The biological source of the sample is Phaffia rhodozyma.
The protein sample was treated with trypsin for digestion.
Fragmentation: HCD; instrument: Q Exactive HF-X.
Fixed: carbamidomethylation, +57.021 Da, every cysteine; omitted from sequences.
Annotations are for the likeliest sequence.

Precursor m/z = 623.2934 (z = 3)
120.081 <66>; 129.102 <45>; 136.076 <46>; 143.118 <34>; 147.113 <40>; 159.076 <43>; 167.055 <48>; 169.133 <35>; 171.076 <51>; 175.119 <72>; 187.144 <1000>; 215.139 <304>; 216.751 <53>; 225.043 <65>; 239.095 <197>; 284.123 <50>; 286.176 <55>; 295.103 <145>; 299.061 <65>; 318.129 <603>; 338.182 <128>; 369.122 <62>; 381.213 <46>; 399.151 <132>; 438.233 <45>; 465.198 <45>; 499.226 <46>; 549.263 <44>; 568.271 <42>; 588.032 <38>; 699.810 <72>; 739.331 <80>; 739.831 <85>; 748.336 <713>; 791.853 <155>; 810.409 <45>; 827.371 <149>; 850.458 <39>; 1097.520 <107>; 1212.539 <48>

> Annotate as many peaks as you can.
136.076 → immonium Y
159.076 → internal AS
175.119 → y1
187.144 → a2
215.139 → b2
284.123 → internal PGE
286.176 → b3
338.182 → y2
399.151 → internal PGED
549.263 → y9^2
568.271 → y4
699.810 → y12^2
739.331 → y13-H2O^2
739.831 → y13-H2O^2 isotope
748.336 → y13^2
791.853 → y14^2
810.409 → y6
827.371 → y15^2
1097.520 → y9
1212.539 → y10

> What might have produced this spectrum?
1. TIASPGEDGTENKTEYR, 99%

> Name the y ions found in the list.
y1, y2, y4, y6, y9, y10, y12, y13, y14 and y15.

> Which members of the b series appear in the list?
b2 and b3.